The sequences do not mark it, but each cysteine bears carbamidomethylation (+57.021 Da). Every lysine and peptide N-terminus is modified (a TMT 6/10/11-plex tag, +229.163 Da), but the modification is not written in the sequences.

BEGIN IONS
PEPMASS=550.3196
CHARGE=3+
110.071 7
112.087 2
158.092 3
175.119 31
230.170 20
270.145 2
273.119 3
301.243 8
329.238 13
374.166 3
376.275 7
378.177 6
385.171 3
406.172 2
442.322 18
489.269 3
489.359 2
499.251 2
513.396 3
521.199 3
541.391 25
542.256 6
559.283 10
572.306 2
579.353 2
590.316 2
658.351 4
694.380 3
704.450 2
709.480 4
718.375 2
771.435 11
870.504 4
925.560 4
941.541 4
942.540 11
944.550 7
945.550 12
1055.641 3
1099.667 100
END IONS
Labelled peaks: {"230.170": "cleaved tag", "376.275": "y1", "489.269": "b2", "489.359": "y2", "572.306": "b3-H2O", "590.316": "b3", "704.450": "y4", "718.375": "b4"}
Candidate peptides:
  MQTQQVNTLK - 0.90
Chemical formula: C65[13C]8H127N17[15N]2O21S
Theoretical neutral mass: 1647.9384 Da
Precursor mass error: -0.8 ppm
Bonds covered: 6 of 9
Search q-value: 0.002
Protein match: Rho-associated protein kinase 2 (ROCK2, O75116)
Protein positions: 812-821

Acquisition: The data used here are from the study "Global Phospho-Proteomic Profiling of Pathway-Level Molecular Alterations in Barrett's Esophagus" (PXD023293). The sample under study is from Homo sapiens. The proteins underwent trypsin digestion. Measurements were performed with Q Exactive HF-X as the instrument. Multiply charged fragments may be listed at their singly charged m/z, since the data were charge-deconvoluted.